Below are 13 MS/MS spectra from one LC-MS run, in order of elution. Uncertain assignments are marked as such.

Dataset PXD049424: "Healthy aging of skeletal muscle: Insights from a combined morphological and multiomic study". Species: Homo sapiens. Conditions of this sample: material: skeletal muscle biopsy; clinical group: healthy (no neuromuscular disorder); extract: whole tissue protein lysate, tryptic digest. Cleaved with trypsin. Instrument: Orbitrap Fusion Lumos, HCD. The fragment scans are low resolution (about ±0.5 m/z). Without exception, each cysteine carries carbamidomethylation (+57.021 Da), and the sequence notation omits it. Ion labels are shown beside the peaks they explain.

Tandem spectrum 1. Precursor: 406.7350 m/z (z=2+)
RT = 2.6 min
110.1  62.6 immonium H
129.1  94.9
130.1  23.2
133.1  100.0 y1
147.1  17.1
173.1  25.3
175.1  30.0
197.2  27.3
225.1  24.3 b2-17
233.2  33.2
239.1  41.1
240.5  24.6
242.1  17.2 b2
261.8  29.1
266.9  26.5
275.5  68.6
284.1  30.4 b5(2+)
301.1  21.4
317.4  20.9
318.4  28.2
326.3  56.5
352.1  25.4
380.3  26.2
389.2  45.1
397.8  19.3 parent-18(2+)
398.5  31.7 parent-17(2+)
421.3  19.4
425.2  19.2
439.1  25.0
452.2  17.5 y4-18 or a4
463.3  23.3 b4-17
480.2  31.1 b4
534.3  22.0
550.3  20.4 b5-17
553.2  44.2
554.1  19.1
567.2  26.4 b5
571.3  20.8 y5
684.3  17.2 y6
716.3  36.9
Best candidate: KLTHSLN
Est. probability: 98%
Backbone bonds with an ion: 5 of 6
Peptide ends: one end was not made by the enzyme

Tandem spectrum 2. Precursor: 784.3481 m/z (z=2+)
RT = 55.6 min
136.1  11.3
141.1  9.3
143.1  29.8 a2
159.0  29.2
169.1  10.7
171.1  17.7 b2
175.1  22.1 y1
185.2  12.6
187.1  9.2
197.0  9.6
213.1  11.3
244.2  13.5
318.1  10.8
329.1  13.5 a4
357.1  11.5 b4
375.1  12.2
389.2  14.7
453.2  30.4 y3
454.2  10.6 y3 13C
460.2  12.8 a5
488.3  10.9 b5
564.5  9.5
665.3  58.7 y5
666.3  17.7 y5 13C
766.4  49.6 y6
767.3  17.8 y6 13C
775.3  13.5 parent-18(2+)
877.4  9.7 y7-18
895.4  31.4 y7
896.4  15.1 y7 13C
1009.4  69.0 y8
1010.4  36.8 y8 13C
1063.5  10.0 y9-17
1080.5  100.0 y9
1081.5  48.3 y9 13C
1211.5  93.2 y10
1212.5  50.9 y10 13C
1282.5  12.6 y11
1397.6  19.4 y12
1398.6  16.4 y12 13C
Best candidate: GLN(+0.98)AMANETPDFMR
Est. probability: 90%
Backbone bonds with an ion: 10 of 13

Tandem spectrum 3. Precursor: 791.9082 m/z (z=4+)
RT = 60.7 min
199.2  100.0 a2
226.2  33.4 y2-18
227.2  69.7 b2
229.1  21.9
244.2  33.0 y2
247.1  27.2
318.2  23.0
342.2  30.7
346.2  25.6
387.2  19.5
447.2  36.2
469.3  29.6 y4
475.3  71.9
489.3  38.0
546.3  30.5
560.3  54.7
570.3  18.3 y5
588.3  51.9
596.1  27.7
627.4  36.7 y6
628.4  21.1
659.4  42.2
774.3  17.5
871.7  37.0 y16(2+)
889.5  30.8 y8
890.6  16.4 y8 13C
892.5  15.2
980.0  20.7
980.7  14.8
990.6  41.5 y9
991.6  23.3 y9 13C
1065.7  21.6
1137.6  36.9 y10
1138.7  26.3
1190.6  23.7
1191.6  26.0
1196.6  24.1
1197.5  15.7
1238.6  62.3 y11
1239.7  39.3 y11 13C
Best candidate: ILLDQ(+0.98)GQTHSVETPYGSVTFTVYGTPKPK
Est. probability: 35%
Lower-ranked matches: ILLDQGQ(+0.98)THSVETPYGSVTFTVYGTPKPK (30%); ILLDQGQTHSVETPYGSVTFTVYGTPKPK at M+1 (10%); other (25%)

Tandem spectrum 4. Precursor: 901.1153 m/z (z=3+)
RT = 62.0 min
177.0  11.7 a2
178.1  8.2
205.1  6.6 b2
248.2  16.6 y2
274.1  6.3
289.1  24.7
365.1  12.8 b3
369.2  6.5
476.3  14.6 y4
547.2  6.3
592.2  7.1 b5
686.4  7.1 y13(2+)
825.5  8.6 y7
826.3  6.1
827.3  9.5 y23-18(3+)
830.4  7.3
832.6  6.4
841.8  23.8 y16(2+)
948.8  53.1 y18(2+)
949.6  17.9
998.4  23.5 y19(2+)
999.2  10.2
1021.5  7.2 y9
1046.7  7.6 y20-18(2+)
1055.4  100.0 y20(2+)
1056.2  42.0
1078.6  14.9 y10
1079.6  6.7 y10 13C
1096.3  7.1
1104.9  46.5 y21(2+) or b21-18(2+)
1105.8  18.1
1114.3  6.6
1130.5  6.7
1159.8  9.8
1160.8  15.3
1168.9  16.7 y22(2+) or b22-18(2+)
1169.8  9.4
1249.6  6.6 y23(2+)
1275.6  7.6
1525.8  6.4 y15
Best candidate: GFCQVN(+0.98)VVDRPGPPVGPVSFDEVTK
Est. probability: 65%
Lower-ranked matches: other (35%)

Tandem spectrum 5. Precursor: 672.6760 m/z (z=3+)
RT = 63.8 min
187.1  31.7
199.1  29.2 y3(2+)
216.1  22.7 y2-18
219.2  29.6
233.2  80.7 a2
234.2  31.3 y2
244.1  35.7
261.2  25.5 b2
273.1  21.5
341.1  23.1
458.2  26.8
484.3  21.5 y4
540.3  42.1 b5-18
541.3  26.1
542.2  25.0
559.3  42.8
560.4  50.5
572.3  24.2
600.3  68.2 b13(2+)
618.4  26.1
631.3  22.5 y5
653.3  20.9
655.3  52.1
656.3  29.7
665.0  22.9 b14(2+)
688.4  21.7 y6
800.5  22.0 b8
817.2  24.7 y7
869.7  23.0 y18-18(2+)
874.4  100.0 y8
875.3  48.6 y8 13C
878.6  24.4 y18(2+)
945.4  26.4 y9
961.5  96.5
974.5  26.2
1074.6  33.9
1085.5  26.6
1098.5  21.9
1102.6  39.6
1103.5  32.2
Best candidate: FLPTVGGQLGTAGQ(+0.98)GFSYSK
Est. probability: 99%
Backbone bonds with an ion: 10 of 19

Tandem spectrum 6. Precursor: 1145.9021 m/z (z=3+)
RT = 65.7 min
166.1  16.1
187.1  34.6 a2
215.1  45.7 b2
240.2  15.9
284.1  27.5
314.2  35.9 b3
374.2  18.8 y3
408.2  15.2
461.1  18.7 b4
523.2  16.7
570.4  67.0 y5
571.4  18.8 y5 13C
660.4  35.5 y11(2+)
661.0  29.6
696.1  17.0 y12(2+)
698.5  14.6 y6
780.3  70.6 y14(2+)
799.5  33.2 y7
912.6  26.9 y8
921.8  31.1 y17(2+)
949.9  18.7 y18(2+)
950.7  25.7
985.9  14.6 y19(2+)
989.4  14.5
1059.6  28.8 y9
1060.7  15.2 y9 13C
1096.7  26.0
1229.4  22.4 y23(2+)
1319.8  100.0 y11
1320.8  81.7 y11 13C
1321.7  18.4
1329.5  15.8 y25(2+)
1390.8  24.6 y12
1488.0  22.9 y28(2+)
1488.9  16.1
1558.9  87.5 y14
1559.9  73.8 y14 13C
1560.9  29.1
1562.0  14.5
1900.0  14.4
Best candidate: DVVM(+15.99)TDTSLTEEQ(+0.98)AGPGEPAAPYFITKPVVQK
Est. probability: 45%
Lower-ranked matches: DVVM(+15.99)TDTSLTEEQAGPGEPAAPYFITKPVVQK at M+1 (25%); other (30%)
The 1 Da shift has two readings: isotope or deamidation.

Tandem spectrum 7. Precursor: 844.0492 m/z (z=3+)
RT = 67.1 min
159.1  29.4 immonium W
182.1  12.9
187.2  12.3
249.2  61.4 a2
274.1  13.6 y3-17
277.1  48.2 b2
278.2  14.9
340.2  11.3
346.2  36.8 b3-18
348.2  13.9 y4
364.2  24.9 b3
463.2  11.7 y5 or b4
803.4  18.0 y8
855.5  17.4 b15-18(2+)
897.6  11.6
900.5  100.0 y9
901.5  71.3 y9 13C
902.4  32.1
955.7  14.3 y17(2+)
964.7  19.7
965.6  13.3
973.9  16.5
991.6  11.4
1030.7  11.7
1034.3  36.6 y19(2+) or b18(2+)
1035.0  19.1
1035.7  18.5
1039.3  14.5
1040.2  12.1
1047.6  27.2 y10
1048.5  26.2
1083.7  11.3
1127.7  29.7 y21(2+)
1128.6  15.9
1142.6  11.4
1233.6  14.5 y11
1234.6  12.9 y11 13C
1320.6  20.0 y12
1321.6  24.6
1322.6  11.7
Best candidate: FESVSADQ(+0.98)MTLSWFPPKDDGGSK
Est. probability: 80%
Lower-ranked matches: other (20%)

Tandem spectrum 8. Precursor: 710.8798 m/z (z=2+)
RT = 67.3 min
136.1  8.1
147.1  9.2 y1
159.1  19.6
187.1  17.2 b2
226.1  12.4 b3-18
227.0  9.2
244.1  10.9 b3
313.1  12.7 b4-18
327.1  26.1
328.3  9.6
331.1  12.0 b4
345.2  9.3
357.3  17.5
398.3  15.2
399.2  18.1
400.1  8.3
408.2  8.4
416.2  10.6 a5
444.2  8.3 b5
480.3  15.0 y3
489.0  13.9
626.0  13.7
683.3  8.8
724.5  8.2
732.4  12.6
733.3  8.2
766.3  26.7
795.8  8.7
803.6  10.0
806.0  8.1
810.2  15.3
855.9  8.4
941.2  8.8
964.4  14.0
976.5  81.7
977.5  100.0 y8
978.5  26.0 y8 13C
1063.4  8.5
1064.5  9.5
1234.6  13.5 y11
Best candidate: VSGSLPISAQ(+0.98)WFK
Est. probability: 35%
Lower-ranked matches: VSGSLPISAQWFK at M+1 (25%); other (40%)
The 1 Da shift has two readings: isotope or deamidation.

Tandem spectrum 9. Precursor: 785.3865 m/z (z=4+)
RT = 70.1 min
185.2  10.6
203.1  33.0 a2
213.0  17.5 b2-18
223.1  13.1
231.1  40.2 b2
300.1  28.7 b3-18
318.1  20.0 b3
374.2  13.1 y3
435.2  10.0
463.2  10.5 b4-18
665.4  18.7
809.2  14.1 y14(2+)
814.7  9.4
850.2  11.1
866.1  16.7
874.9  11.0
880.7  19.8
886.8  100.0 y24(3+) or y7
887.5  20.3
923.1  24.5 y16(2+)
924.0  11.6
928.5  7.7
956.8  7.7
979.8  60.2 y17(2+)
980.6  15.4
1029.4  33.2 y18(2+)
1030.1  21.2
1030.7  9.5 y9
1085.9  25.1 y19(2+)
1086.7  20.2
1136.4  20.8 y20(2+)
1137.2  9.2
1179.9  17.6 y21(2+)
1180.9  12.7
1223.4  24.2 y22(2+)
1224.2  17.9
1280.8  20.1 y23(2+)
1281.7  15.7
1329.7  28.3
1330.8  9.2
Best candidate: TESYPDSSTLVIDIAERDDSGVYHINLK at M+1
Est. probability: 55%
Lower-ranked matches: TESYPDSSTLVIDIAERDDSGVYHIN(+0.98)LK (10%); TESYPDSSTLVIDIAER(+0.98)DDSGVYHINLK (10%); other (25%)

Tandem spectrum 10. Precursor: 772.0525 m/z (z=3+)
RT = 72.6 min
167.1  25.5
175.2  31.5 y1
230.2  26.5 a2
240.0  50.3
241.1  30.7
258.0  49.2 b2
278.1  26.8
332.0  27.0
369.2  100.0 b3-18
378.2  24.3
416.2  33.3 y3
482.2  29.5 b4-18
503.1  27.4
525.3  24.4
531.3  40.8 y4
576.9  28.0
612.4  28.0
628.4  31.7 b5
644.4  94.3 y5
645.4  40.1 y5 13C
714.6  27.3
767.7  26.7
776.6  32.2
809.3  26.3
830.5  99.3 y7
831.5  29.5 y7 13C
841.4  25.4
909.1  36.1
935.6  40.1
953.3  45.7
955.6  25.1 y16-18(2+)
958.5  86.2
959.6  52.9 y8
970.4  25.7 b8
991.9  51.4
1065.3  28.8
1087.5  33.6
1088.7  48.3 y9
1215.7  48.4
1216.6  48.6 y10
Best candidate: EQELQQTLQQEQ(+0.98)SVLDQLR
Est. probability: 30%
Lower-ranked matches: EQELQQ(+0.98)TLQQEQSVLDQLR (25%); EQELQ(+0.98)QTLQQEQSVLDQLR (15%); EQELQQTLQQ(+0.98)EQSVLDQLR (15%); other (15%)
Too few site-determining ions to place the modification firmly.

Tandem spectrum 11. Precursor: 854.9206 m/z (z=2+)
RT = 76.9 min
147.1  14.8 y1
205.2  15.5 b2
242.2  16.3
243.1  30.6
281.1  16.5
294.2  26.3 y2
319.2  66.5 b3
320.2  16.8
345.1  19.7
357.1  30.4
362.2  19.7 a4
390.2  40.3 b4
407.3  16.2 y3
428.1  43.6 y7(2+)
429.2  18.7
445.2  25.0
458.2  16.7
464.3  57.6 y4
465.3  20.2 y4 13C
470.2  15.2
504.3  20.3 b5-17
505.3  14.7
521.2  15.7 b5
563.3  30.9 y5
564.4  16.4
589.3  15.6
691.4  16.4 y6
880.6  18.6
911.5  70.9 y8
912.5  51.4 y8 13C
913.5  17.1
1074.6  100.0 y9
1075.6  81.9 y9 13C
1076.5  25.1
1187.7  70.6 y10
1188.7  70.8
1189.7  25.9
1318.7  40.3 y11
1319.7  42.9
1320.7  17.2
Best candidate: FGNAMLYGYQVGLFK at M+1
Est. probability: 40%
Lower-ranked matches: FGNAMLYGYQ(+0.98)VGLFK (30%); other (30%)
The 1 Da shift has two readings: isotope or deamidation.

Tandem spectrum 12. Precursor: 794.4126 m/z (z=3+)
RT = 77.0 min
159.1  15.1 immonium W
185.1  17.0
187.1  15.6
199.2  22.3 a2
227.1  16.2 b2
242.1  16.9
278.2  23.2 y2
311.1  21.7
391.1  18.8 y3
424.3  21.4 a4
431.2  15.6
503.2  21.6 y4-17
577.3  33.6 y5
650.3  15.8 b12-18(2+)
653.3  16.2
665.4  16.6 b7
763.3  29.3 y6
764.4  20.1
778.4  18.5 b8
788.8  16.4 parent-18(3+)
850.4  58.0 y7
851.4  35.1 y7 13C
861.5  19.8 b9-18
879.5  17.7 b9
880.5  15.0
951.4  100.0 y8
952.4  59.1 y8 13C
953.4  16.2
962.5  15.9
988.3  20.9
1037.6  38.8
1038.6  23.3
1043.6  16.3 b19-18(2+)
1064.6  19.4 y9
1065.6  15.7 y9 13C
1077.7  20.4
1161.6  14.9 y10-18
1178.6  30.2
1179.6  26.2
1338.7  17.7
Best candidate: LLKPGGVLTYCN(+0.98)LTSWGELMK
Est. probability: 45%
Lower-ranked matches: LLKPGGVLTYCNLTSWGELMK at M+1 (20%); other (35%)
The 1 Da shift has two readings: isotope or deamidation.

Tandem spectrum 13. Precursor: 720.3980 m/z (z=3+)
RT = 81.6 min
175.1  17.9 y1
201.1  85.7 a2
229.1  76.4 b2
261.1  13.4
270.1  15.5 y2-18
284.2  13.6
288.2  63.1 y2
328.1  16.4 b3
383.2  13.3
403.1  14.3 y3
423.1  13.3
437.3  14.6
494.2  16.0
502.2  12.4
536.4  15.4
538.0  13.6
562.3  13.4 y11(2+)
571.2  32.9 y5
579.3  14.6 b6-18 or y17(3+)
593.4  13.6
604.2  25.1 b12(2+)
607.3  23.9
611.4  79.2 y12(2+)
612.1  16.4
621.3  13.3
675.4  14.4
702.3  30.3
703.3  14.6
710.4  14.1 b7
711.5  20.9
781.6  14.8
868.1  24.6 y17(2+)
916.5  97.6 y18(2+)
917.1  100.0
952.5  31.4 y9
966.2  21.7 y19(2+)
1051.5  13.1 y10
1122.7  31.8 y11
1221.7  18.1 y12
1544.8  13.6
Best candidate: DIVPGDIVEVAVGD(-18.01)KVPADIR
Est. probability: 65%
Lower-ranked matches: DIVPGDIVEVAVGD(-18.01)KVPADLR (20%); other (15%)
The I/L forms fit the peaks equally well.